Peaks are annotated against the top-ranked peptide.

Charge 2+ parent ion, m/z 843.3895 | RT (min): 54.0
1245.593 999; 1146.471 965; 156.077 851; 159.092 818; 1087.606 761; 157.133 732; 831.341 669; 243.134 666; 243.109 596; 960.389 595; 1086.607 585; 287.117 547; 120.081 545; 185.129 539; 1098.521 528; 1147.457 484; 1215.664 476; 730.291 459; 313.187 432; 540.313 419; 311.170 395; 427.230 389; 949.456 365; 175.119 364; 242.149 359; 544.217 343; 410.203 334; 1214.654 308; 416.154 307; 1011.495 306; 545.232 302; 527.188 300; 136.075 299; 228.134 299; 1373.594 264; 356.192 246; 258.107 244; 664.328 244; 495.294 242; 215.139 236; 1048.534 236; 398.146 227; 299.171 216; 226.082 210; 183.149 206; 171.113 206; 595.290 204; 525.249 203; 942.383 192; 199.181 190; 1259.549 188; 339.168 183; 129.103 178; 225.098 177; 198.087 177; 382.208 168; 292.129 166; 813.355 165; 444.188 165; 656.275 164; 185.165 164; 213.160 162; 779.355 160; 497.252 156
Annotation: y8+ at 1146.471, y1+ at 156.077, immonium W at 159.092, a2+ at 157.133, y6+ at 831.341, int. QN at 243.109, y7+ at 960.389, y2+ at 287.117, b2+ at 185.129, y5+ at 730.291, b3+ at 313.187, b5+ at 540.313, b4+ at 427.230, int. LQ at 242.149, y4+ at 544.217, b4-NH3+ at 410.203, int. ETWQ at 545.232, y4-NH3+ at 527.188, int. NL at 228.134, y10+ at 1373.594, int. LQN at 356.192, int. QE at 258.107, y3-H2O+ at 398.146, y7-H2O+ at 942.383, y9+ at 1259.549, int. WQE at 444.188
Best hit: ALQNLWETWQEMH (prob. 0.99)
Modifications: none
Formula: C76H108N20O22S
Intensity explained: 49%
Cleavages seen: 10 of 12
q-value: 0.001
Neutral mass: 1684.764 Da
Peptide ends: one end was not made by the enzyme
Order taken from the database: A1-L2, Q10-E11

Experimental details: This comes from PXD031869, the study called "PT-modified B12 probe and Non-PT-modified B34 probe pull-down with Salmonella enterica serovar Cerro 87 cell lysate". Species sampled: Salmonella enterica subsp. enterica serovar Cerro. Conditions of this sample: strain: Cerro 87; material: cell lysate pull-down; medium: LB; treatment: PT-modified DNA probe B12 pull-down. Peptides were produced with trypsin as the protease. Data acquired on Q Exactive.